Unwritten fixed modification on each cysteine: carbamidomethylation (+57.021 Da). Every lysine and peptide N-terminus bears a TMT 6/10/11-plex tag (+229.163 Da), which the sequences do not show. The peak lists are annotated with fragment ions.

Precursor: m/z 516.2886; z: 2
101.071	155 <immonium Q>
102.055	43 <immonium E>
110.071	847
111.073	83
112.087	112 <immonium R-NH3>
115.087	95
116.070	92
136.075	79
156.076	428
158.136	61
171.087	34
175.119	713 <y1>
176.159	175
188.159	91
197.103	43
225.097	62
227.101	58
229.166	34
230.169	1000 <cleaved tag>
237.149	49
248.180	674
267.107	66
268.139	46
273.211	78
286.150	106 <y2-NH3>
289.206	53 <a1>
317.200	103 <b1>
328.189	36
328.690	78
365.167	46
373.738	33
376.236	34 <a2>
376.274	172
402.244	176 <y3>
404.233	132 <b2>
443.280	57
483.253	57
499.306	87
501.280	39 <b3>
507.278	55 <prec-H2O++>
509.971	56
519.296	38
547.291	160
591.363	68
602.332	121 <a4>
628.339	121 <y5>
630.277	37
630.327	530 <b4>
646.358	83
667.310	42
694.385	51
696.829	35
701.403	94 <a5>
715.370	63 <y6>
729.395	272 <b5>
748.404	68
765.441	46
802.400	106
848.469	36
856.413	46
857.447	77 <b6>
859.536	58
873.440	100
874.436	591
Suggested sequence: SSPEVQR
Chance of being right: 0.98
Mods: only the fixed ones; Molecular formula: C40[13C]4H75N12[15N]O15; Share of listed intensity explained: 43%; Observed mass: 1030.563 Da; Residues whose order the peaks leave open: none

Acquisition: Sample from Nematostella vectensis. Enzyme: trypsin. Run on Q Exactive.